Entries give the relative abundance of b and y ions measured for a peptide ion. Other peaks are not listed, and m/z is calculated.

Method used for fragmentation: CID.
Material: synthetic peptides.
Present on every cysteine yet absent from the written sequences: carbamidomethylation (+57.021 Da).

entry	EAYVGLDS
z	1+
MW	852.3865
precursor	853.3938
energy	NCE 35
"M/Z","I(rel)","annotation"
"334.161","2","y_3"
"364.150","9","b_3"
"391.182","4","y_4"
"463.219","14","b_4"
"490.251","26","y_5"
"520.240","8","b_5"
"633.324","72","b_6"
"653.314","28","y_6"
"748.351","100","b_7"

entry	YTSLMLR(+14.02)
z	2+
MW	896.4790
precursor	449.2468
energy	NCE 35
"M/Z","I(rel)","annotation"
"189.135","4","y_1"
"265.118","42","b_2"
"302.219","8","y_2"
"317.191","2","y_5 2+"
"352.150","2","b_3"
"367.715","1","y_6 2+"
"433.259","19","y_3"
"465.234","2","b_4"
"546.343","9","y_4"
"596.275","2","b_5"
"633.375","100","y_5"
"709.359","2","b_6"
"734.423","6","y_6"

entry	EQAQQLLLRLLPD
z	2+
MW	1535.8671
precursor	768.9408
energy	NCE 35
"M/Z","I(rel)","annotation"
"231.098","21","y_2"
"344.182","3","y_3"
"457.204","2","b_4"
"540.812","18","b_9 2+"
"585.263","1","b_5"
"597.354","55","b_10 2+"
"613.367","5","y_5"
"640.390","7","y_11 2+"
"653.896","61","b_11 2+"
"698.347","4","b_6"
"702.422","8","b_12 2+"
"704.420","4","y_12 2+"
"726.451","6","y_6"
"811.431","2","b_7"
"924.515","4","b_8"
"1080.678","5","y_9"
"1193.700","9","b_10"
"1306.784","100","b_11"

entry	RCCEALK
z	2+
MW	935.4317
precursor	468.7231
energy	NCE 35
"M/Z","I(rel)","annotation"
"147.113","14","y_1"
"260.197","11","y_2"
"303.610","5","b_4 2+"
"317.139","3","b_2"
"331.234","23","y_3"
"339.128","4","b_5 2+"
"390.673","3","y_6 2+"
"395.670","1","b_6 2+"
"460.277","63","y_4"
"477.170","3","b_3"
"606.212","44","b_4"
"620.307","2","y_5"
"677.249","56","b_5"
"780.338","3","y_6"
"790.333","100","b_6"

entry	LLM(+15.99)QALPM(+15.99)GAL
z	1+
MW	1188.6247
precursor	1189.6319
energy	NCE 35
"M/Z","I(rel)","annotation"
"504.249","100","y_5"
"573.307","8","b_5"
"617.333","13","y_6"
"686.391","42","b_6"
"688.370","4","y_7"
"783.443","3","b_7"
"816.428","2","y_8"
"930.479","11","b_8"
"963.464","6","y_9"
"987.500","10","b_9"
"1058.537","86","b_10"
"1076.548","1","y_10"

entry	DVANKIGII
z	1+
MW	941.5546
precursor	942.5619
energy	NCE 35
"M/Z","I(rel)","annotation"
"286.140","1","b_3"
"400.183","6","b_4"
"528.278","15","b_5"
"543.386","5","y_5"
"641.362","66","b_6"
"657.429","7","y_6"
"698.383","17","b_7"
"728.466","6","y_7"
"811.467","100","b_8"
"827.535","11","y_8"